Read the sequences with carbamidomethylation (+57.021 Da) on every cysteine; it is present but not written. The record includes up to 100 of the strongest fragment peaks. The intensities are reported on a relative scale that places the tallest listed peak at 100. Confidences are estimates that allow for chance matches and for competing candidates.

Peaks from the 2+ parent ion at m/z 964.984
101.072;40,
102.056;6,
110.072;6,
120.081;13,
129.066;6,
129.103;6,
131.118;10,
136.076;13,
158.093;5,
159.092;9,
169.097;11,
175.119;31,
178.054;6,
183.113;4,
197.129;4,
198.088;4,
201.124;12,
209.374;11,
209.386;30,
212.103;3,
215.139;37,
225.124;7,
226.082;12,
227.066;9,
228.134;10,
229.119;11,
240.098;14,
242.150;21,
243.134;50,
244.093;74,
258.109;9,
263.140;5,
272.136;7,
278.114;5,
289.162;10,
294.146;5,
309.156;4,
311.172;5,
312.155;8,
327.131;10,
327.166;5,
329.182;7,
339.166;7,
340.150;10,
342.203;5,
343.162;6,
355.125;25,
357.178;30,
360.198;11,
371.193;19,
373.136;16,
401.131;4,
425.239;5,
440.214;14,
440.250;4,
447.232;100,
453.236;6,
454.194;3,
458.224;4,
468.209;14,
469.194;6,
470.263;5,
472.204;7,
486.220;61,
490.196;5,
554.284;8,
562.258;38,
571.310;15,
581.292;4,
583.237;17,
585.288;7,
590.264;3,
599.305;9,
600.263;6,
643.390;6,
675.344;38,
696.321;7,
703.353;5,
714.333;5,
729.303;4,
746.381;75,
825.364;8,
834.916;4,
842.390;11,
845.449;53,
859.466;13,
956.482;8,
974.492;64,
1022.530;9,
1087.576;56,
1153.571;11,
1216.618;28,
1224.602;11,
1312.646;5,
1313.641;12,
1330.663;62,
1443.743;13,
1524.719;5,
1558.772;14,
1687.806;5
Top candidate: LEQDINELEVALDSANR
Probability: 99%
Explained intensity: 74%; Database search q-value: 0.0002; Measured neutral mass: 1927.953 Da
Fragment ions: Imm-Q (101.072), Imm-E (102.056), y1-NH3 (158.093), y1 (175.119), int(DI-CO) (201.124), a2 (215.139), b2-H2O (225.124), int(IN) (228.134), int(DI) (229.119), int(EQ-H2O) (240.098), b2 (243.134), int(QD) (244.093), int(EQ) (258.109), y2-NH3 (272.136), y2 (289.162), int(LEV) (342.203), int(DIN) (343.162), int(EQD-H2O) (355.125), int(QDI) (357.178), y3 (360.198), b3 (371.193), int(EQD) (373.136), y4 (447.232), a4 (458.224), b4-H2O (468.209), b4-NH3 (469.194), int(INEL) (470.263), int(DINE) (472.204), b4 (486.220), y5 (562.258), a5 (571.310), b5-H2O (581.292), b5 (599.305), y6 (675.344), b6-NH3 (696.321), y7 (746.381), b7-NH3 (825.364), y15-H2O²⁺ (834.916), b7 (842.390), y8 (845.449), y9 (974.492), y10 (1087.576), y11 (1216.618), y12-H2O (1312.646), y12-NH3 (1313.641), y12 (1330.663), y13 (1443.743), y14 (1558.772)

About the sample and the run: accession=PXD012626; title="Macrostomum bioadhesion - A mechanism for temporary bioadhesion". Sample source (organism): Macrostomum lignano. Sample conditions: strain: DV1; material: tail tissue; extract: deglycosylated. The enzyme used for digestion was trypsin. The instrument was Q Exactive, and the fragmentation method was HCD.